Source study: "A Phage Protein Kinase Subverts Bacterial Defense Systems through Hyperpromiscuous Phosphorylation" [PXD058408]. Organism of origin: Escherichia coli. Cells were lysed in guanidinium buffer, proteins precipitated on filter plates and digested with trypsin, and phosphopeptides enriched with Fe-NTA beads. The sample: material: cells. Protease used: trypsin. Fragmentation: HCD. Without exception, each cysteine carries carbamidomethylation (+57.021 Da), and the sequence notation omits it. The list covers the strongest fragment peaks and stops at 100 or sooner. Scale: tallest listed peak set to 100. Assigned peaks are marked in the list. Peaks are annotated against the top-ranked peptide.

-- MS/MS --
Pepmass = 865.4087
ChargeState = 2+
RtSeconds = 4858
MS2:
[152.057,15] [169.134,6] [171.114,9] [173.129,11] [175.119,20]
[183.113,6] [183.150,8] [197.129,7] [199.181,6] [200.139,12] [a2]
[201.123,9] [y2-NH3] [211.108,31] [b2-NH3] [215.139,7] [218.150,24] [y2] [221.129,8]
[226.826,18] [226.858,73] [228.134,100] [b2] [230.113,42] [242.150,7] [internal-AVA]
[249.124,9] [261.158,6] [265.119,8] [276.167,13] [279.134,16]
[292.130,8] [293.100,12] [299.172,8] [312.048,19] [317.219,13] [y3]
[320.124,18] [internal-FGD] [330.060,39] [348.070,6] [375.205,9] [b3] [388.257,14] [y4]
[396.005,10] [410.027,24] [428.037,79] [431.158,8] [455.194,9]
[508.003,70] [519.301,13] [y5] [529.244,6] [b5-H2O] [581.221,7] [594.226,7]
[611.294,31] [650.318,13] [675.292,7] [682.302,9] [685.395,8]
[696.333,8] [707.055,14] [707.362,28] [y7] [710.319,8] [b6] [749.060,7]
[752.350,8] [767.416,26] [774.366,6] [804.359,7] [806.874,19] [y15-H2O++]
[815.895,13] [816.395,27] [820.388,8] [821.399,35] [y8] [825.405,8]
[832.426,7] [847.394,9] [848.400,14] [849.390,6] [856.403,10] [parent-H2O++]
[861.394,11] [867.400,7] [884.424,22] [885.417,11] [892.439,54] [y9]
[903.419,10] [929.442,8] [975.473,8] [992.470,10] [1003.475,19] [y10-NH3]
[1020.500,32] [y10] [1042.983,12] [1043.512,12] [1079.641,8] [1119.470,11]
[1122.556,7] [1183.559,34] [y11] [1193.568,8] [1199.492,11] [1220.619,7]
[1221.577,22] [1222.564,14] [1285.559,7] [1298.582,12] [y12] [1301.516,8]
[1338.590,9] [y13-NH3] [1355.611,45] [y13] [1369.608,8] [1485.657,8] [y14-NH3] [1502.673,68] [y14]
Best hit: VQFGDYQANGMMAVAK (prob. 0.99)
Modifications: none
Chemical formula: C75H116N20O23S2
Precursor error: +3.7 ppm
Cleavages seen: 12 of 15
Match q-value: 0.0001
From protein: Arginine--tRNA ligase (argS, Q8XCH2)
Organism: Escherichia coli